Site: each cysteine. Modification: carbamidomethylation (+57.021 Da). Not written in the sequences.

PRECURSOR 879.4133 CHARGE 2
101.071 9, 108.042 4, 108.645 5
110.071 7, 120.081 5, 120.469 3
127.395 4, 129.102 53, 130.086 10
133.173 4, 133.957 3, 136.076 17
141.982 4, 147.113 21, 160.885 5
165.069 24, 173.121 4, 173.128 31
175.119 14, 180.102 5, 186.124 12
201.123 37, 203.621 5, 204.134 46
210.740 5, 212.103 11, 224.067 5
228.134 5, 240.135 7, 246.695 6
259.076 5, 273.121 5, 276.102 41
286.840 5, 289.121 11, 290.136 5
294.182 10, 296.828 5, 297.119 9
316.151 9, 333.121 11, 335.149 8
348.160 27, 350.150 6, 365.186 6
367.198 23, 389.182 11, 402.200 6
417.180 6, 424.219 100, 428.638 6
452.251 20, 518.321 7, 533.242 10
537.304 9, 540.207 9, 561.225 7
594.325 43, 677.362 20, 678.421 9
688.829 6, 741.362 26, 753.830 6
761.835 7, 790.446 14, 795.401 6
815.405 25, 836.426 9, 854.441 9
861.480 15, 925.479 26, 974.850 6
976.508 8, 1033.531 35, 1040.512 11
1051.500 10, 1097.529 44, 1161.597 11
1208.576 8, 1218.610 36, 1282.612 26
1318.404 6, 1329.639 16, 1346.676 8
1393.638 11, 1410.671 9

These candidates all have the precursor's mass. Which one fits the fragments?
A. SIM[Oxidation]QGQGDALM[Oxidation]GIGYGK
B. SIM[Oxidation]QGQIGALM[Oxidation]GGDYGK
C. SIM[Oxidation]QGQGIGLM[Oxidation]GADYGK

A, which is SIM[Oxidation]QGQGDALM[Oxidation]GIGYGK. The counts of b and y ions that match are 16 for A, 9 for B and 10 for C.

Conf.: 0.99
Peak assignments: 147.113 = y1 +K; 204.134 = y2 +G; 367.198 = y3 +Y; 424.219 = y4 +G; 537.304 = y5 +I; 594.325 = y6 +G; 741.362 = y7 +M[Oxidation]; 854.441 = y8 +L; 925.479 = y9 +A; 1040.512 = y10 +D; 1097.529 = y11 +G; 1282.612 = y13 +GQ; 1410.671 = y14 +Q; 201.123 = b2 +SI; 348.160 = b3 +M[Oxidation]; 533.242 = b5 +QG; 129.102 = y1-H2O; 130.086 = y1-NH3; 186.124 = y2-H2O; 677.362 = y7-CH4SO; 790.446 = y8-CH4SO; 861.480 = y9-CH4SO; 976.508 = y10-CH4SO; 1033.531 = y11-CH4SO; 1161.597 = y12-CH4SO; 1218.610 = y13-CH4SO; 1346.676 = y14-CH4SO; 1393.638 = y14-NH3; 173.128 = a2; 228.134 = internal-GIG; 276.102 = internal-M[Oxidation]Q; 333.121 = internal-M[Oxidation]QG; 389.182 = internal-IM[Oxidation]Q; 101.071 = Q immonium; 136.076 = Y immonium